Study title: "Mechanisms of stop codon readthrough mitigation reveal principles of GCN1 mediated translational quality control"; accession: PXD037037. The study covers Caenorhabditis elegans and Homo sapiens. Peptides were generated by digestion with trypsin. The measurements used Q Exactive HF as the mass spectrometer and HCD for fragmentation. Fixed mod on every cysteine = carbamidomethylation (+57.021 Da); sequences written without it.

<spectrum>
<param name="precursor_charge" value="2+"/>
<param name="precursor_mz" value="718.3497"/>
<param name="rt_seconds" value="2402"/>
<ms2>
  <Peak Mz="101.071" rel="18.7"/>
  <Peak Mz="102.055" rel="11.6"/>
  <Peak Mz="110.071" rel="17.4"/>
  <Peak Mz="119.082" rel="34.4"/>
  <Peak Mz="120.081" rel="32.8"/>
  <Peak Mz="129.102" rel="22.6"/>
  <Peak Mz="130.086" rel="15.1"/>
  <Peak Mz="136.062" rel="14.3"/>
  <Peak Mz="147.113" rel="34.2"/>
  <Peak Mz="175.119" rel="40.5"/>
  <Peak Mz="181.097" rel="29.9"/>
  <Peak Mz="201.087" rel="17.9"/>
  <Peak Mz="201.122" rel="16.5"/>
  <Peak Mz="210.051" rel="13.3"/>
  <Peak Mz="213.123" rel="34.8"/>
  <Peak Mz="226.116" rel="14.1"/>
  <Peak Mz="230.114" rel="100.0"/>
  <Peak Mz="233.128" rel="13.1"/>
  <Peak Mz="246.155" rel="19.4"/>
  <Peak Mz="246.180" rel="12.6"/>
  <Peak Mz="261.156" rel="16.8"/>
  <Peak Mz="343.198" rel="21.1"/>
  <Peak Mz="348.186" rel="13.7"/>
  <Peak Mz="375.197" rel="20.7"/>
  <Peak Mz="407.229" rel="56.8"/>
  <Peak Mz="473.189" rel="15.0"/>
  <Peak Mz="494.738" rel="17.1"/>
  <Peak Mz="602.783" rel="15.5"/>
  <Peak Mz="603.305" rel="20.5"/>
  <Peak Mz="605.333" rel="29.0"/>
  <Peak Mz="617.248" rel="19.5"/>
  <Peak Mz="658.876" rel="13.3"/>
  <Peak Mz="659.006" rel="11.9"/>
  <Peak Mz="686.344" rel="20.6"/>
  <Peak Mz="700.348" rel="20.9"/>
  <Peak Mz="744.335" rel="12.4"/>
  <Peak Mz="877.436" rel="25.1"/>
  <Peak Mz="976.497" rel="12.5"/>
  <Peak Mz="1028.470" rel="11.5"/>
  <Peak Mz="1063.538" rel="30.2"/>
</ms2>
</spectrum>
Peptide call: M[Oxidation]PQSVSGQPTPYK (confident)
Formula: C62H98N16O21S | Monoisotopic mass: 1434.6813 Da | Intensity explained: 32% | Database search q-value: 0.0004 | Organism: Caenorhabditis elegans | Precursor neutral mass: 1434.685 Da
Fragment matches: y3 407.23 | y1 147.11 | y10 1063.54 | b2-CH4SO 181.10 | y5 605.33 | y8 877.44 | y1-H2O 129.10 | p-CH4SO^2+ 686.34 | Imm-Q 101.07 | y1-NH3 130.09 | y9 976.50